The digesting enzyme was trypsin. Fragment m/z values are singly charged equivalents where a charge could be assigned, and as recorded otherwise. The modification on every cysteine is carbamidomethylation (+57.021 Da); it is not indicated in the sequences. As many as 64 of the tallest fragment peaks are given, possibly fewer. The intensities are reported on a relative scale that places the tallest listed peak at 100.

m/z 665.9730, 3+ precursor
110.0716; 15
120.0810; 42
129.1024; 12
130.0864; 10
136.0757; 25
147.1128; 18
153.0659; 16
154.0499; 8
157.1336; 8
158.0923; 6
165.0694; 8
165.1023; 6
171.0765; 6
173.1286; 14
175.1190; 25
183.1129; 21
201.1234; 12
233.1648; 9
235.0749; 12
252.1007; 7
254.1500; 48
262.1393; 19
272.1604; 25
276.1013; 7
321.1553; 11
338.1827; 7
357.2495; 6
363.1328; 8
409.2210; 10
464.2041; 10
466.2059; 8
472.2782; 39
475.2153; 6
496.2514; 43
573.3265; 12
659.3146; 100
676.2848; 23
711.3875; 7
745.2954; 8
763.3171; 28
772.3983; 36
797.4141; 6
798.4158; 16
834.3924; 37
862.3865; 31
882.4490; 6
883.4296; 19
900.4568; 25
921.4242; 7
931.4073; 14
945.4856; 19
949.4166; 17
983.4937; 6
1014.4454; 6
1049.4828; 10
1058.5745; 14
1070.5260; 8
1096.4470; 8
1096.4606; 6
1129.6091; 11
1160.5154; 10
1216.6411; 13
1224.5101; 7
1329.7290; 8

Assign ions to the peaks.
y1 175.1190, y2 338.1827, y3 409.2210, y4 496.2514, y5 659.3146, y6 772.3983, y7 900.4568, b3 464.2041, b5 676.2848, b6 763.3171, b7 862.3865, b8 949.4166, b8++ 475.2153, b9 1096.4606, b10 1224.5101, y1-NH3 158.0923, y2-NH3 321.1553, y7-H2O 882.4490, y7-NH3 883.4296, y8-CH4SO 983.4937, y9-CH4SO 1070.5260, b8-H2O 931.4073, b8-H2O++ 466.2059, b10-CH4SO 1160.5154, a7 834.3924, a8 921.4242, int SM[Oxidation] 235.0749, int M[Oxidation]Q 276.1013, int SM[Oxidation]Q 363.1328, Imm-F 120.0810, Imm-Y 136.0757

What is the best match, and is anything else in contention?
FCRPDSVSM[Oxidation]QLYSAYR
Assignment confidence: 0.99

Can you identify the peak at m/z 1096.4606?
m/z 1096.4606 represents b9, namely the first 9 residues (FCRPDSVSM), charge 1+.

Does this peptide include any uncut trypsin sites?
None.